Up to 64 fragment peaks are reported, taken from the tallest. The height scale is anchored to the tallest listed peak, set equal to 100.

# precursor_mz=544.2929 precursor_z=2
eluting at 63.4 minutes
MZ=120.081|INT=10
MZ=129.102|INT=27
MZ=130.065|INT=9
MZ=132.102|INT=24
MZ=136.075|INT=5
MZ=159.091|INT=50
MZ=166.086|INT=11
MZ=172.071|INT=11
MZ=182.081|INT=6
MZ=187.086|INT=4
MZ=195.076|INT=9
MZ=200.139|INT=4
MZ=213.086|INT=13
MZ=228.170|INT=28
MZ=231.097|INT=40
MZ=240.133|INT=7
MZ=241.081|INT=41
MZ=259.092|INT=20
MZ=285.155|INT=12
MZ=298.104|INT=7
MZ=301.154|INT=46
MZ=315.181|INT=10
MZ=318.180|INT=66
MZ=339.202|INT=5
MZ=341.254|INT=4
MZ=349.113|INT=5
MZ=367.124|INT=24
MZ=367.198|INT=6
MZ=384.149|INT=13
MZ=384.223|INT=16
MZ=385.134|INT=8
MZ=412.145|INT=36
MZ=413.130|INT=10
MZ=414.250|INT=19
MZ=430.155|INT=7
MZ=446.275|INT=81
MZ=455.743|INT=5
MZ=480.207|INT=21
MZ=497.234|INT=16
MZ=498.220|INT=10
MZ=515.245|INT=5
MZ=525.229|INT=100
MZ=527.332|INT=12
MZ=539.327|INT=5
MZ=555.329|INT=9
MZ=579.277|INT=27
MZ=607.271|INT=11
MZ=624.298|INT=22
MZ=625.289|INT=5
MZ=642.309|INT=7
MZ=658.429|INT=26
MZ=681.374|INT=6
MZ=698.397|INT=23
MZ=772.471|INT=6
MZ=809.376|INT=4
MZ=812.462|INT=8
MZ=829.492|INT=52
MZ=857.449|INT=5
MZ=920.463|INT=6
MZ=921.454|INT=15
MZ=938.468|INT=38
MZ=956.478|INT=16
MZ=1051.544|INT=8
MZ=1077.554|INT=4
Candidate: EEGNIVKWL 99%
Mods: none
Chemical formula: C50H78N12O15
Error: +0.3 ppm
Intensity explained: 66%
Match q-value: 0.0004
Source protein: Pyruvate dehydrogenase protein X component, mitochondrial (PDHX, O00330)
Residues: 69-77
Taxon: Homo sapiens
Measured neutral mass: 1086.571 Da
Order not fixed by the main ion series: I5-V6
Peak identities: y1 (132.102) | imm. W (159.091) | int(GN) (172.071) | int(VK) (228.170) | a2 (231.097) | b2-H2O (241.081) | b2 (259.092) | int(GNI) (285.155) | b3-H2O (298.104) | int(KW) (315.181) | y2 (318.180) | int(IVK) (341.254) | int(GNIV) (384.223) | b4-H2O (412.145) | b4-NH3 (413.130) | int(VKW) (414.250) | b4 (430.155) | y3 (446.275) | b5-H2O (525.229) | y4-H2O (527.332) | b6-H2O (624.298) | b6 (642.309) | y5 (658.429) | y6 (772.471) | y7-NH3 (812.462) | y7 (829.492) | b8-H2O (938.468) | b8 (956.478)

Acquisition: Source species: Homo sapiens. The peptides were not produced by a protease digestion step. Mass spectrometer used: Orbitrap Fusion Lumos.